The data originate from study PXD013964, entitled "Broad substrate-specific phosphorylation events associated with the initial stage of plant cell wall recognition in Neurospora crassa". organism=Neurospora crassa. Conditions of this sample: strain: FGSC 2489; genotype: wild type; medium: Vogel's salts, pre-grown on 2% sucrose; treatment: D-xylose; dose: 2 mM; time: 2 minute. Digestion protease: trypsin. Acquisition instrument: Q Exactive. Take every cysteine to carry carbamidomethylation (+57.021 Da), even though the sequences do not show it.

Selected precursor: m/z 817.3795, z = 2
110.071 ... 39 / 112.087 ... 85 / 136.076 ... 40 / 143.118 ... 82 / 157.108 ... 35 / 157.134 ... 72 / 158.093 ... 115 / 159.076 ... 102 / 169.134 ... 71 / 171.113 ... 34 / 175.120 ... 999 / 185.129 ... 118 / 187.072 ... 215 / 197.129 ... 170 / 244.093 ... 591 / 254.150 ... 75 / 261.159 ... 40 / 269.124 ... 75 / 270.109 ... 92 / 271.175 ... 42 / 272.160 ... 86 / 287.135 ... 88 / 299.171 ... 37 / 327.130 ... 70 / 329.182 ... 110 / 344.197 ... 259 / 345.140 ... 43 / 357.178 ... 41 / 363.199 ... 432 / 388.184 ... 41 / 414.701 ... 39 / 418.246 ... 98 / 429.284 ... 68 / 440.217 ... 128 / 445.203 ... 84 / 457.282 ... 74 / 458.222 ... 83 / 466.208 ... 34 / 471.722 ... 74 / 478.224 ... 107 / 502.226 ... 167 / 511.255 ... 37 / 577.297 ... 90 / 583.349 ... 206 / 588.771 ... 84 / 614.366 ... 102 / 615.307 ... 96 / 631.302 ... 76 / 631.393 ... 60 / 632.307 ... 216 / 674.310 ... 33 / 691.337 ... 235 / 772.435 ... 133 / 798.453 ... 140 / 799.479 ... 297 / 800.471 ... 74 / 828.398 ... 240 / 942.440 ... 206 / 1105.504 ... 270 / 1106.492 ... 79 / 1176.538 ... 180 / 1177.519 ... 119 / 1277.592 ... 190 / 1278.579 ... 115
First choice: DAGLTAYNHNVDTSR
Posterior probability: 99%
Mods: none; Mass error: -2.9 ppm; Matched intensity: 60%; Bond coverage: 12 of 14; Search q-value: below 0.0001; Source protein: biotin synthase (bio-1, Q7RXK2); Location: 224-238; Observed mass: 1632.744 Da; Residues the ladder does not order: D1-A2, T13-S14
Annotation:
110.071 ... 39 "imm(H)" / 112.087 ... 85 "imm(R-NH3)" / 136.076 ... 40 "imm(Y)" / 143.118 ... 82 "internal GL-CO" / 157.108 ... 35 "y1-H2O" / 157.134 ... 72 "?" / 158.093 ... 115 "y1-NH3" / 159.076 ... 102 "a2" / 169.134 ... 71 "?" / 171.113 ... 34 "internal GL" / 175.120 ... 999 "y1" / 185.129 ... 118 "?" / 187.072 ... 215 "b2" / 197.129 ... 170 "?" / 244.093 ... 591 "b3" / 254.150 ... 75 "internal GLT-H2O" / 261.159 ... 40 "?" / 269.124 ... 75 "?" / 270.109 ... 92 "?" / 271.175 ... 42 "?" / 272.160 ... 86 "internal GLT" / 287.135 ... 88 "?" / 299.171 ... 37 "?" / 327.130 ... 70 "?" / 329.182 ... 110 "a4" / 344.197 ... 259 "?" / 345.140 ... 43 "?" / 357.178 ... 41 "b4" / 363.199 ... 432 "y3" / 388.184 ... 41 "?" / 414.701 ... 39 "y7^2" / 418.246 ... 98 "?" / 429.284 ... 68 "?" / 440.217 ... 128 "b5-H2O" / 445.203 ... 84 "?" / 457.282 ... 74 "?" / 458.222 ... 83 "b5" / 466.208 ... 34 "internal HNVD" / 471.722 ... 74 "y8^2" / 478.224 ... 107 "y4" / 502.226 ... 167 "?" / 511.255 ... 37 "b6-H2O" / 577.297 ... 90 "y5" / 583.349 ... 206 "?" / 588.771 ... 84 "y10^2" / 614.366 ... 102 "?" / 615.307 ... 96 "?" / 631.302 ... 76 "?" / 631.393 ... 60 "?" / 632.307 ... 216 "?" / 674.310 ... 33 "b7-H2O" / 691.337 ... 235 "y6" / 772.435 ... 133 "?" / 798.453 ... 140 "?" / 799.479 ... 297 "?" / 800.471 ... 74 "?" / 828.398 ... 240 "y7" / 942.440 ... 206 "y8" / 1105.504 ... 270 "y9" / 1106.492 ... 79 "?" / 1176.538 ... 180 "y10" / 1177.519 ... 119 "?" / 1277.592 ... 190 "y11" / 1278.579 ... 115 "?"